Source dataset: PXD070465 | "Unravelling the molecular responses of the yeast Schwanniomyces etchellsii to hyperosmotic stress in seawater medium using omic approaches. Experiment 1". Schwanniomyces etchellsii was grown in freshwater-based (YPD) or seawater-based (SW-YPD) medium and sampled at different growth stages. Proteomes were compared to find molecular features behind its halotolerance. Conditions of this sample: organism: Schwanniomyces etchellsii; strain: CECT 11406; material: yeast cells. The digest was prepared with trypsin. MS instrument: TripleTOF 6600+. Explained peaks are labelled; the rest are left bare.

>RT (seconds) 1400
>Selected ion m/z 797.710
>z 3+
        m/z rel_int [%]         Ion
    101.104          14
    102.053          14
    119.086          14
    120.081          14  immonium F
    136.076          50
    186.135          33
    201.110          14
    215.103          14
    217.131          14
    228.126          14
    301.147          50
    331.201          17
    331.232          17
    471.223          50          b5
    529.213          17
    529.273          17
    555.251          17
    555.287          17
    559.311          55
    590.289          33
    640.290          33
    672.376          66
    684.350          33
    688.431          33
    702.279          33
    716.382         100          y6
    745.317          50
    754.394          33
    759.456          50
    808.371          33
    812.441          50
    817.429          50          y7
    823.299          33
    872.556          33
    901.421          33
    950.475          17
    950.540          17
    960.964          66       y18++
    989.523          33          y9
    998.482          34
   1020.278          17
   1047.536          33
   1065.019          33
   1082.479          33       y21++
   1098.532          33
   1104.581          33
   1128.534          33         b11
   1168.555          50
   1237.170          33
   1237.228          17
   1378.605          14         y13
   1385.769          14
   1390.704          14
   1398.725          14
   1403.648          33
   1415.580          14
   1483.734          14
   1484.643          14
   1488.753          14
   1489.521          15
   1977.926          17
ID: LNGGEPANFLDC[Carbamidomethyl]GGTATPETIEK, 90%
Chemical formula: C101H159N27O38S
Share of listed intensity explained: 22%
Bond coverage: 7 of 22
Order taken from the database: L1-N2, G3-E5, P6-L10, C12-G14, T15-A16, P18-K23